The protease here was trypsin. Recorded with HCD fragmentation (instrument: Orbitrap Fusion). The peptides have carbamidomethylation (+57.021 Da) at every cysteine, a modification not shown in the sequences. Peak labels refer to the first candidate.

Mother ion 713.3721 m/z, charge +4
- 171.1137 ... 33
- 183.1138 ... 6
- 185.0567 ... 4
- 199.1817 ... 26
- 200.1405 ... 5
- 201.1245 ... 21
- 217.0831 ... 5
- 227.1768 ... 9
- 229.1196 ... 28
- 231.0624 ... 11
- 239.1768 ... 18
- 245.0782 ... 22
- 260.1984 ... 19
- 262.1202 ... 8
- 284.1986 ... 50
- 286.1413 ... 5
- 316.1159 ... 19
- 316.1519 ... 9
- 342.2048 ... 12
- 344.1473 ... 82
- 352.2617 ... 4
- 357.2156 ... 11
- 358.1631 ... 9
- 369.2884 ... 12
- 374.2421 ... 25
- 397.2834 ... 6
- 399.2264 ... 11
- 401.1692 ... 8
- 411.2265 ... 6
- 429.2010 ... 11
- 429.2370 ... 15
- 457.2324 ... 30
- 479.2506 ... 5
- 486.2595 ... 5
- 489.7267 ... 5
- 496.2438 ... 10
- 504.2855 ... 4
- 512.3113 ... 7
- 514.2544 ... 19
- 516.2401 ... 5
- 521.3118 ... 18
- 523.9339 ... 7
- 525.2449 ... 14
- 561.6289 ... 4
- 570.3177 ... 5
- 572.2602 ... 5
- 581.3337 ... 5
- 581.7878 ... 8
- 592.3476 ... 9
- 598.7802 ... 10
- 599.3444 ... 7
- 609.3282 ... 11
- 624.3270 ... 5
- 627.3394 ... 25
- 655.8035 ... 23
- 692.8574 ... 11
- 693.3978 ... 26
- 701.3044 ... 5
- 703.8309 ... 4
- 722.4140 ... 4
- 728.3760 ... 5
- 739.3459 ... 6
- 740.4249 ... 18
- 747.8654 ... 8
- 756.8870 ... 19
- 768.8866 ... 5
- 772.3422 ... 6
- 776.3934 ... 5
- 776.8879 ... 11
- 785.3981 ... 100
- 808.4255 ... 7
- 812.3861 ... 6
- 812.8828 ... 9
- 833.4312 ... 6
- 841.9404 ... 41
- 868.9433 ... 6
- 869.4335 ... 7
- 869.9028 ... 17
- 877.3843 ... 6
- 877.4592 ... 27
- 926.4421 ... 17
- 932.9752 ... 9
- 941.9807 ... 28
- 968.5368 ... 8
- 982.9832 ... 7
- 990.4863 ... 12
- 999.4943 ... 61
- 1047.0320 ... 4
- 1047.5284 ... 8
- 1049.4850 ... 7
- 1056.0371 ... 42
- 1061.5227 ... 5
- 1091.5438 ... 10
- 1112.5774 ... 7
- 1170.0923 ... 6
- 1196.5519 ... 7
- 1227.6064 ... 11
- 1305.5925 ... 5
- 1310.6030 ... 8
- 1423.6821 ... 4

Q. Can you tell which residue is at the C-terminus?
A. Lysine [K].

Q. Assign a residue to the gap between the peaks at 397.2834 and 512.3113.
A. The residue matching the gap of 115.0279 is aspartate (D), residue mass 115.0269.

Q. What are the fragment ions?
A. 171.1137 b2, 199.1817 int(LI-CO), 201.1245 int(ID-CO), 217.0831 int(DT), 227.1768 int(LI), 229.1196 int(ID), 231.0624 int(DD), 245.0782 int(DE), 260.1984 y2, 262.1202 int(FN), 284.1986 b3, 316.1159 int(DEA), 342.2048 int(LID), 344.1473 int(IDD), 357.2156 y3-NH3, 358.1631 int(IDE), 369.2884 a4, 374.2421 y3, 397.2834 b4, 399.2264 int(GLID), 429.2010 int(IDEA), 457.2324 int(LIDD), 504.2855 y4-NH3, 512.3113 b5, 521.3118 y4, 523.9339 y15+++, 561.6289 y16+++, 592.3476 y5, 599.3444 a6, 609.3282 b6-H2O, 624.3270 y11++, 627.3394 b6, 692.8574 y12++, 693.3978 y6, 722.4140 b7-H2O, 728.3760 y13++, 740.4249 b7, 756.8870 y14++, 776.3934 y15-H2O++, 776.8879 y15-NH3++, 785.3981 y15++, 808.4255 y7, 833.4312 y16-NH3++, 841.9404 y16++, 868.9433 y17-NH3++, 877.4592 y17++, 932.9752 y18-H2O++, 941.9807 y18++, 968.5368 b9, 990.4863 y19-H2O++, 999.4943 y19++, 1047.0320 y20-H2O++, 1047.5284 y20-NH3++, 1056.0371 y20++, 1091.5438 y10, 1112.5774 y21++, 1170.0923 y22++, 1227.6064 y23++

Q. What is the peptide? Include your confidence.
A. IGLIDDIIDEALGGAHRGPEDTAFNLK (99%)

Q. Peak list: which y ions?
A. y2, y3, y4, y5, y6, y7, y10, y11, y12, y13, y14, y15, y16, y17, y18, y19, y20, y21, y22 and y23.

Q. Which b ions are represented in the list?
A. b2, b3, b4, b5, b6, b7 and b9.

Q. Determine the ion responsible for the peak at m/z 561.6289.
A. Ion: y16+++. m/z: 561.6289. Corresponds to the last 16 residues (LGGAHRGPEDTAFNLK), charge 3+.